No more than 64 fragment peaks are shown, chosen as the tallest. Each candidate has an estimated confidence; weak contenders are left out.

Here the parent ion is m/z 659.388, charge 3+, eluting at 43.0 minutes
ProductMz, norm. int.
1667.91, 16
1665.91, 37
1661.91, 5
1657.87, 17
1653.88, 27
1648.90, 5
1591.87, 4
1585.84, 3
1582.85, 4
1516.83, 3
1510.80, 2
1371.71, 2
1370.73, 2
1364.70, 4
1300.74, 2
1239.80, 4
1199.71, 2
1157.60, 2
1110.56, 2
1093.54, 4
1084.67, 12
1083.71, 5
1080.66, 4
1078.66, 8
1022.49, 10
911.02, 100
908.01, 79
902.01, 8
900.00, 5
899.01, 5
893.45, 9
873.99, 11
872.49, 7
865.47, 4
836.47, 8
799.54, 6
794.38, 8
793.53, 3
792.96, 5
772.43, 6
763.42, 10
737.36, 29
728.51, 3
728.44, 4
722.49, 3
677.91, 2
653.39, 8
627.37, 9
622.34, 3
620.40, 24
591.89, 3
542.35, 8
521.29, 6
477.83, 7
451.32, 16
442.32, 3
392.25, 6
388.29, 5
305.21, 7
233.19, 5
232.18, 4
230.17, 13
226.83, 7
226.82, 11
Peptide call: [TMTpro]-SETDGVEAK[TMTpro]K[TMTpro]
Conf.: confident, 99%
Competing matches: -
Modified residues: a TMTpro tag on the N-terminus, a TMTpro tag on K9 and a TMTpro tag on K10 | Elemental formula: C67[13C]21H149N15[15N]6O28 | Backbone bonds with an ion: 9 of 9 | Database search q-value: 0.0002 | Precursor neutral mass: 1975.142 Da
Assigned peaks:
b4	737.36
y6(2+)	620.40
y1	451.32
b9(2+)	763.42
b7	1022.49
b6	893.45
y4(2+)	542.35
parent-H2O(3+)	653.39
b5	794.38
y3(2+)	477.83
tag ion	305.21
b1	392.25
b2	521.29
y4	1083.71
y9(2+)	792.96
b8	1093.54
y6	1239.80
y8(2+)	728.44
b3	622.34
y2(2+)	442.32
y5(2+)	591.89
y7(2+)	677.91

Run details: Protease used: trypsin. The mass spectrometer was Orbitrap Fusion Lumos.